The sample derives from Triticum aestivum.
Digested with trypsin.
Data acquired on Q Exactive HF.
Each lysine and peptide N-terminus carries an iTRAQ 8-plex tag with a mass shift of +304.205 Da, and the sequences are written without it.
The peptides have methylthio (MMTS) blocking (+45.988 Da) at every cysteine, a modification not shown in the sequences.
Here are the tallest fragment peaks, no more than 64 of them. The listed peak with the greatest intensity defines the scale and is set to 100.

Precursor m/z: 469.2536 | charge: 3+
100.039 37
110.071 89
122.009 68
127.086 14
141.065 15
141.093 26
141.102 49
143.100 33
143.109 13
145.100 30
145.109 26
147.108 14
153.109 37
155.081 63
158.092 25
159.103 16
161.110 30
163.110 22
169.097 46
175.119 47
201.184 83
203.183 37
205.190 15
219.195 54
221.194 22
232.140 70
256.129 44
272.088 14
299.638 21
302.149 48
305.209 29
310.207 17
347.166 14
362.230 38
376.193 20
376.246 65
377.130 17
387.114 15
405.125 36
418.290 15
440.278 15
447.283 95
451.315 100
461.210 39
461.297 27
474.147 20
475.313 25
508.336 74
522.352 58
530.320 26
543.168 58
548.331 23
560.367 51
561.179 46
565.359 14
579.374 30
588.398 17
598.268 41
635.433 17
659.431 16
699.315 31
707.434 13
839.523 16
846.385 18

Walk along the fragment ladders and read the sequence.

With a charge of 3+, the precursor at m/z 469.2536 amounts to 1404.739 Da as a neutral molecule.

y series | from C-terminus | start H2O + H+ (19.018):
y1 175.119: +156.101 = R
y2 232.140: +57.021 = G
y3 347.166: +115.026 = D
y4 461.210: +114.044 = N
y5 598.268: +137.058 = H
y6 699.315: +101.047 = T
y7 846.385: +147.070 = F
From: last y ion; to: whole peptide (MH+); difference: 559.36 = a gap that may be R + V, after taking off the terminal +304.21 (this step gives no order)

Series: b; read from: N-terminus; start: a proton (1.007):
b1 376.246: +375.239 = A with the terminal +304.21
b2 447.283: +71.037 = A
b3 560.367: +113.084 = L/I
b4 707.434: +147.067 = F

Match = AALFTHNDGR, mass (calc.) = 1404.742 Da. Note that the steps do not separate L from I.

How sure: firm
Assigned peaks: [(110.071, "imm H"), (158.092, "y1-NH3"), (175.119, "y1"), (232.140, "y2"), (299.638, "y5++"), (347.166, "y3"), (376.246, "b1"), (447.283, "b2"), (461.210, "y4"), (560.367, "b3"), (598.268, "y5"), (699.315, "y6"), (707.434, "b4"), (846.385, "y7")]